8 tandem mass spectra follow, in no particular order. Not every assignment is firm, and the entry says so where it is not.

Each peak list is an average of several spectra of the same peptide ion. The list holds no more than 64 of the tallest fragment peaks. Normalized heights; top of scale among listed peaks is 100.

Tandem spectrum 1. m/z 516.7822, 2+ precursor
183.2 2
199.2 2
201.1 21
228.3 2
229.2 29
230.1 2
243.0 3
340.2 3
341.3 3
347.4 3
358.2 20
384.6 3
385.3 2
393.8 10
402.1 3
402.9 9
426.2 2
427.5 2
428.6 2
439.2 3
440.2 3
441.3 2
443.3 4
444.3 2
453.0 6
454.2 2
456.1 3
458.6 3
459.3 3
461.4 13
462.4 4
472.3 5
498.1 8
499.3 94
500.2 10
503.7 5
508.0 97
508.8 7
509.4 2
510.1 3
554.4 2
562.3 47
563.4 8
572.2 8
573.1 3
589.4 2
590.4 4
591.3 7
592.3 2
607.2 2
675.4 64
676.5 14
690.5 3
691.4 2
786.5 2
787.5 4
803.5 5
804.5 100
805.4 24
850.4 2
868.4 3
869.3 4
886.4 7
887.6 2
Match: DLELTNSIK - very strong, 99%
Ions assigned: 347.4 is y3, 461.4 is y4, 562.3 is y5, 675.4 is y6, 804.5 is y7, 402.9 is y7++, 459.3 is y8++, 229.2 is b2, 358.2 is b3, 572.2 is b5, 886.4 is b8, 787.5 is y7-NH3, 393.8 is y7-H2O++, 340.2 is b3-H2O, 868.4 is b8-H2O, 201.1 is a2, 508.0 is precursor-H2O++, 462.4 is y4 isotope, 563.4 is y5 isotope, 573.1 is b5 isotope, 676.5 is y6 isotope, 805.4 is y7 isotope

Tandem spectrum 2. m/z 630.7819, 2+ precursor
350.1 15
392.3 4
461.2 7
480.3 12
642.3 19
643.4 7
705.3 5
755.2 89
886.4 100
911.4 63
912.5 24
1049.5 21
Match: DAYEYLMNNK - strong, 90%
Ions assigned: 911.4 is y7, 350.1 is b3, 642.3 is b5, 755.2 is b6, 886.4 is b7, 461.2 is b4-H2O, 643.4 is b5 isotope, 912.5 is y7 isotope

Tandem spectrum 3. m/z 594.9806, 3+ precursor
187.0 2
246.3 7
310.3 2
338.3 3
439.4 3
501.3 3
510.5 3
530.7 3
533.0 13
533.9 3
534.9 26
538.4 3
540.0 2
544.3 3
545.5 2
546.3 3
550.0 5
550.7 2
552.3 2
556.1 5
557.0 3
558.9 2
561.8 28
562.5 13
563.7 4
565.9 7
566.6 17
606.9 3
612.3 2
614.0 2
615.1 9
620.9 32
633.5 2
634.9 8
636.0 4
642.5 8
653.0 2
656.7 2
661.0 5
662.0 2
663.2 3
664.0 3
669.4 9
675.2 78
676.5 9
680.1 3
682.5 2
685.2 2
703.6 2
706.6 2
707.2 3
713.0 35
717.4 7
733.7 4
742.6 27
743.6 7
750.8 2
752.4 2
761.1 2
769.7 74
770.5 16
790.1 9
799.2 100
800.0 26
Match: SVLYDNVDKKYPDVK - very strong, 98%
From protein: DNA/RNA-binding protein ALBA4 (ALBA4, A0A5K1K8Y8)
Ions assigned: 246.3 is y2, 439.4 is y7++, 661.0 is y11++, 742.6 is y12++, 799.2 is y13++, 533.0 is y13+++, 769.7 is b13++, 790.1 is y13-H2O++, 675.2 is b6-NH3

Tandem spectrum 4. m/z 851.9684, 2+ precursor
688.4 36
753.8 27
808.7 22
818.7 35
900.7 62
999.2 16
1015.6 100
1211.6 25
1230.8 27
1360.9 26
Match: SALAMLTDIDPLTTLK - strong, 90%
Ions assigned: 900.7 is y8, 1015.6 is y9, 1360.9 is y12, 808.7 is y15++, 688.4 is b7, 1211.6 is y11-H2O

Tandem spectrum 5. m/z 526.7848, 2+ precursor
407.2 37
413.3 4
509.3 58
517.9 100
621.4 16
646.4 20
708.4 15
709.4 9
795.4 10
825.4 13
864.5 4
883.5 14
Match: GISSSTLPYK - strong, 90%
Ions assigned: 407.2 is y3, 621.4 is y5, 708.4 is y6, 795.4 is y7, 646.4 is b7, 864.5 is y8-H2O, 517.9 is precursor-H2O++

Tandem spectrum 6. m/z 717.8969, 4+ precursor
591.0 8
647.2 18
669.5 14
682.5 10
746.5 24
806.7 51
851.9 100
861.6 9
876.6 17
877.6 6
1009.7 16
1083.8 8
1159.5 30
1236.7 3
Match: DSIHVPNIYKPQNKPEPYYLIVLK - weak, 60%
Ions assigned: 1159.5 is y19++, 876.6 is b8, 746.5 is b7-NH3, 1236.7 is a11, 851.9 is y14++ or y21+++, 877.6 is b8 isotope

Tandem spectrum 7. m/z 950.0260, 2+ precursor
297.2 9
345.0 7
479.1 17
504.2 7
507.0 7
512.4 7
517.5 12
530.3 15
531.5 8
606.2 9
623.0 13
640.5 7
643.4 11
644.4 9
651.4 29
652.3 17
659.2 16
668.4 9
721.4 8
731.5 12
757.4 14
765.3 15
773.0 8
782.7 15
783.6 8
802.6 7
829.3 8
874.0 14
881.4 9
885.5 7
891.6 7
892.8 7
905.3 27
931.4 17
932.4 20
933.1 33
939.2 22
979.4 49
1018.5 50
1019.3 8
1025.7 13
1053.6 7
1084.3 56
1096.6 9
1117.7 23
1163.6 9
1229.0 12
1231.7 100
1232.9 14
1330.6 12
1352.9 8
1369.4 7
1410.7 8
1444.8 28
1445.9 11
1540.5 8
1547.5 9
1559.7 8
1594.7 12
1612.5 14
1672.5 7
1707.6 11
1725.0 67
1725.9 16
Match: INLNNVNVNNFIELIR - very strong, 99%
Ions assigned: 530.3 is y4, 643.4 is y5, 1018.5 is y8, 1117.7 is y9, 1231.7 is y10, 1444.8 is y12, 668.4 is b6, 782.7 is b7, 881.4 is b8, 1725.0 is b15, 512.4 is y4-H2O, 651.4 is b6-NH3, 765.3 is b7-NH3, 1352.9 is b12-NH3, 640.5 is a6, 783.6 is b7 isotope, 1019.3 is y8 isotope, 1232.9 is y10 isotope, 1445.9 is y12 isotope, 1725.9 is b15 isotope

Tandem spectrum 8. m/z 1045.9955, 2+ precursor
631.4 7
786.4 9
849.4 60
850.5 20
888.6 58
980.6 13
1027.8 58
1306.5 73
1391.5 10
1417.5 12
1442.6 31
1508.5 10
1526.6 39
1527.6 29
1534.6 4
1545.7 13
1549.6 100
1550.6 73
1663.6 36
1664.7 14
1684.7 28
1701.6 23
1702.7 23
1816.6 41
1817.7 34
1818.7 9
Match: DSLILNENNNDSLTSADQK - strong, 90%
Ions assigned: 849.4 is y8, 1306.5 is y12, 1549.6 is y14, 888.6 is y16++, 1442.6 is b13, 1701.6 is b16, 631.4 is y6-H2O, 1417.5 is y13-H2O, 1526.6 is b14-NH3, 1684.7 is b16-NH3, 850.5 is y8 isotope, 1527.6 is b14-NH3 isotope, 1550.6 is y14 isotope, 1702.7 is b16 isotope

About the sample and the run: The biological material was derived from Plasmodium falciparum. Fragmentation was carried out by CID. MS2 resolution: low (0.5 m/z tolerance).